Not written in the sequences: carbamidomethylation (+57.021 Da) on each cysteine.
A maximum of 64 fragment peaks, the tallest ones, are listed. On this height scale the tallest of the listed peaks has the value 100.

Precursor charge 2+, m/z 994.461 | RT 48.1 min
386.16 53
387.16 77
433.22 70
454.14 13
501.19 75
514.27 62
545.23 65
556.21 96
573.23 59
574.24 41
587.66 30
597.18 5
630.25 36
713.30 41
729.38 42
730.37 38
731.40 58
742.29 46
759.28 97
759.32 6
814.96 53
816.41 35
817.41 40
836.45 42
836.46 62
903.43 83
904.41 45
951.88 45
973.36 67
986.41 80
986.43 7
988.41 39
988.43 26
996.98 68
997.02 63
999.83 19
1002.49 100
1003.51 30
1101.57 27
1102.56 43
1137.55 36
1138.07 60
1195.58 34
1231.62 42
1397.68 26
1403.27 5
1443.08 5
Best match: [-18.0106]-EFQDAGEQVVSSPADVAEK, probability 0.75
Fragment annotation:
* 729.38 = y(7)+
* 816.41 = y(8)+
* 903.43 = y(9)+
* 1002.49 = y(10)+
* 1101.57 = y(11)+
* 387.16 = b(3)+
* 573.23 = b(5)+
* 630.25 = b(6)+
* 759.28 = b(7)+
* 986.43 = b(9)+
* 1397.68 = y(14)-H2O+
* 556.21 = b(5)-NH3+
* 545.23 = a(5)+
* 386.16 = int(AGEQ)

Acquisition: Recorded for this sample: organism: Macaca fascicularis; material: sperm. The digest was prepared with trypsin. Note that the instrument was timsTOF Pro.